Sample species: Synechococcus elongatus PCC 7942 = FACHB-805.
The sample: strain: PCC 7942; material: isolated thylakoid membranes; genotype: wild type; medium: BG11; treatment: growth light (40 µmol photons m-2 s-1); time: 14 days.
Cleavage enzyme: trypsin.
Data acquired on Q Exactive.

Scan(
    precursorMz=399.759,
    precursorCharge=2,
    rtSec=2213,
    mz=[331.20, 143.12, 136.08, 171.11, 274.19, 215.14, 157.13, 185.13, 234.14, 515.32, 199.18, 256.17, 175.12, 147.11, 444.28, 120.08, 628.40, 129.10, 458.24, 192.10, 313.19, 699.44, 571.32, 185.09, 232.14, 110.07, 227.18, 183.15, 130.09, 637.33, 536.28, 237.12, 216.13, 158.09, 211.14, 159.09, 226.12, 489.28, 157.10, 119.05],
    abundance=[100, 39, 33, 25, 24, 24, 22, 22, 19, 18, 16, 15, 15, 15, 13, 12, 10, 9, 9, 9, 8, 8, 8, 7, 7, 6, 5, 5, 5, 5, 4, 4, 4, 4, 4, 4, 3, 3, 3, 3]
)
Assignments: y_1 (147.11), y_2 (234.14), y_3 (331.20), y_4 (444.28), y_5 (515.32), y_6 (628.40), y_7 (699.44), b_2 (171.11), y_1-H2O (129.10), y_1-NH3 (130.09), y_2-H2O (216.13), y_3-H2O (313.19), a_2 (143.12), int(PS-CO) (157.10), int(AI-CO) (157.13), int(LP-CO) (183.15), int(PS) (185.09), int(AI) (185.13), int(LP) (211.14), int(AIA) (256.17)
Best match: VAIALPSK
ID confidence: 99%
Other contenders: none
Mods: none; Matched intensity: 64%; Source protein: Transcriptional regulator, XRE family (Synpcc7942_1056, Q31PD3); Location: 104-111; Organism: Synechococcus elongatus; Observed mass: 797.503 Da; Order taken from the database: none